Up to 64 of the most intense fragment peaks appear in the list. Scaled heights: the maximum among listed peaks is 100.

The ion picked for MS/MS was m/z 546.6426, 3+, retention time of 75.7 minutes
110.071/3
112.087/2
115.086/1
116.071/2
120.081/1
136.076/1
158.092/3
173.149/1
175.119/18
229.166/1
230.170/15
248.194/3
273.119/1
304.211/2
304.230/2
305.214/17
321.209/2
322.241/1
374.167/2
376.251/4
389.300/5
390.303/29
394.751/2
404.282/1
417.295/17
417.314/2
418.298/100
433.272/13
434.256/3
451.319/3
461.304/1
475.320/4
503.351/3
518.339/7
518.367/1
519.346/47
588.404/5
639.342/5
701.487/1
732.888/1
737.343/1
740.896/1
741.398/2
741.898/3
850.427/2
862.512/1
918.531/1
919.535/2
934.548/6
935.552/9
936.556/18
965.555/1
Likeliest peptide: (+304.21)-IRVDLASETSSR, probability 65%; or (+304.21)-VVVWREM(+15.99)GVSR, probability 5%; or anything else, probability 30%
Neutral mass: 1636.906 Da
Ion assignments (top candidate):
418.30,b(1)
390.30,a(1)
175.12,y(1)
305.21,intact tag
158.09,y(1)-NH3
394.75,b(4)++
112.09,R-NH3 immonium
850.43,y(8)
737.34,y(7)

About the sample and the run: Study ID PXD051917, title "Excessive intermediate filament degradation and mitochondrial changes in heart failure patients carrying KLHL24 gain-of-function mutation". Organism: Homo sapiens. Digested with trypsin. Tandem mass spectra were obtained on Orbitrap Exploris 480 by means of HCD fragmentation.